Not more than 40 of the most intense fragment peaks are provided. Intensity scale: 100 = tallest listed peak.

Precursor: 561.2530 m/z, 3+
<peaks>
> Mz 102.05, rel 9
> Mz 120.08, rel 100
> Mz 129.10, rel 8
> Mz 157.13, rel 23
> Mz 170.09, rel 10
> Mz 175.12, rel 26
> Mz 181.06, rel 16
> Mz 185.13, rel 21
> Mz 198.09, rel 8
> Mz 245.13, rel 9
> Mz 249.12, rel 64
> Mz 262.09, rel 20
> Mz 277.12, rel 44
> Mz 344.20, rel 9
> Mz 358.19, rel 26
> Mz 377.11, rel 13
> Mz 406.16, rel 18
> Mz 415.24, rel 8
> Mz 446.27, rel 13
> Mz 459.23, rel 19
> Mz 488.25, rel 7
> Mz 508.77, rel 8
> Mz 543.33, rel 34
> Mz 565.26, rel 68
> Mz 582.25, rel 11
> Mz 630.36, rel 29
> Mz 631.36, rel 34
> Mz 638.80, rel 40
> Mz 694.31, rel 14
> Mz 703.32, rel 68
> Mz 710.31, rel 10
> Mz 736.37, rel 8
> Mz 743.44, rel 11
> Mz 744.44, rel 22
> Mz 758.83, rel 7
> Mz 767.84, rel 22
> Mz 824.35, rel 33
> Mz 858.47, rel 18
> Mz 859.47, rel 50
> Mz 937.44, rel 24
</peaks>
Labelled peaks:
| m/z | ion |
|---|---|
| 175.12 | y(1) |
| 488.25 | y(4) |
| 358.19 | y(6)(2+) |
| 459.23 | y(8)(2+) |
| 565.26 | y(10)(2+) |
| 638.80 | y(11)(2+) |
| 703.32 | y(12)(2+) |
| 767.84 | y(13)(2+) |
| 277.12 | b(2) |
| 406.16 | b(3) |
| 694.31 | y(12)-H2O(2+) |
| 758.83 | y(13)-H2O(2+) |
| 249.12 | a(2) |
| 245.13 | int. FP |
| 102.05 | imm(E) |
| 120.08 | imm(F) |
Peptide matches:
- FEEFPDSDARPSER [99%]
Molecular formula: C72H104N20O27
Matched intensity: 55%
Cleavages seen: 8 of 13
From protein: Pyridoxine oxidase protein (RL1873, Q1MI43)
Residues: 88-101
Species: Rhizobium johnstonii
Measured neutral mass: 1680.737 Da
Order not shown by the fragments: P5-D6, S7-D8, A9-R10, P11-E13
Further peaks fit a co-eluting peptide: NM(+15.99)DLSPTGIR, charge 2, m/z 560.28; its peaks: b(2) 262.09, b(3) 377.11, y(4) 446.27, y(5) 543.33, y(6) 630.36, y(7) 743.44, y(8) 858.47

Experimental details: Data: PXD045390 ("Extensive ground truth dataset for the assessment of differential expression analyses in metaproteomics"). The enzyme used for digestion was trypsin. Instrument: Orbitrap Exploris 480 (fragmentation by HCD).